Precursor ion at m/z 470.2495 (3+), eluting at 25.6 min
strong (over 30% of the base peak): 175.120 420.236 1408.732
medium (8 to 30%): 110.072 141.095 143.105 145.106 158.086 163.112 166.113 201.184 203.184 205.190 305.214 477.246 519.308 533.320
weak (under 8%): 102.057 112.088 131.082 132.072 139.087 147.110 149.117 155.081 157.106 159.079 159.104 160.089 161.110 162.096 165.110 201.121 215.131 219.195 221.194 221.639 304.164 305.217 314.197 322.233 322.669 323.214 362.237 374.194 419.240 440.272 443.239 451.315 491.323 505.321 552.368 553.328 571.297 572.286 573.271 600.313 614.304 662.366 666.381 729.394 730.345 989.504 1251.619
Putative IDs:
  [+304.2054]-DLESAEERR (very high)
Mods: an iTRAQ 8-plex tag on the N-terminus | Formula: C50[13C]7H97N18[15N]O22 | Calculated monoisotopic mass: 1407.7261 Da | Precursor mass error: +0.4 ppm | Intensity explained: 44% | Backbone bonds with an ion: 5 of 8 | Organism: Homo sapiens | Observed mass: 1407.727 Da
What each peak is: 175.12 = y1, 166.11 = y2²⁺, 374.19 = y6²⁺, 989.50 = y8, 420.24 = b1, 533.32 = b2, 662.37 = b3, 314.20 = y2-NH3, 443.24 = y3-NH3, 571.30 = y4-H2O, 572.29 = y4-NH3, 730.35 = y6-NH3, 505.32 = a2, 1408.73 = parent, 112.09 = immonium R-NH3, 305.21 = whole tag

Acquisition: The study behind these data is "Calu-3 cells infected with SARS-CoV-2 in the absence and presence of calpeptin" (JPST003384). The biological source of the sample is Homo sapiens. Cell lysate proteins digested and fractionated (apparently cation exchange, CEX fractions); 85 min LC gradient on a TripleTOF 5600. Sample details: strain: Calu-3; material: cells. Cleaved with trypsin. Analysis was carried out on TripleTOF 5600.